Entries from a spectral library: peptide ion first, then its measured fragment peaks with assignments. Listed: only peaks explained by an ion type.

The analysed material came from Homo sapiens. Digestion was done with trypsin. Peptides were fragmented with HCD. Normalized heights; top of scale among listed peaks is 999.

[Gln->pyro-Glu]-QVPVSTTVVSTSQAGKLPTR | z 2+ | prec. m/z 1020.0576
266.151 58 internal PVS-H2O
284.160 92 internal PVS
308.161 79 b3
373.220 403 y3
379.234 98 a4
407.229 282 b4
486.305 213 y4
494.260 63 b5
671.423 57 y6
678.347 255 b7-H2O
742.460 95 y7
764.430 67 y15-H2O++
773.429 61 y15++
777.413 435 b16++
870.516 94 y8
894.493 90 b9
915.011 347 y18++
957.551 100 y9
1058.597 235 y10
1145.631 999 y11
1244.698 979 y12
1343.779 318 y13
1444.814 324 y14
1545.863 94 y15
1546.866 98 y15 isotope
1632.884 109 y16
Confidence: 0.99

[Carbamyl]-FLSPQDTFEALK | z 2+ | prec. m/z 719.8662
101.071 46 immonium Q
120.081 318 immonium F
129.102 88 y1-H2O
130.086 43 y1-NH3
147.113 115 y1
157.097 71 internal SP-CO
163.087 505 a1
173.128 55 internal LS-CO
185.092 38 internal SP
191.081 999 b1
201.123 76 internal LS
226.119 145 internal PQ
260.196 53 y2
276.170 55 a2
304.165 747 b2
331.234 59 y3
341.145 48 internal PQD
363.203 42 a3
391.197 132 b3
460.275 50 y4
516.256 53 y9-NH3++
524.769 871 y9++
559.280 89 y10-H2O++
568.285 239 y10++
607.345 38 y5
615.823 44 y11-H2O++
708.393 90 y6
823.420 150 y7
951.479 87 y8
1048.531 922 y9
1135.563 459 y10
1248.647 82 y11
Confidence: 0.99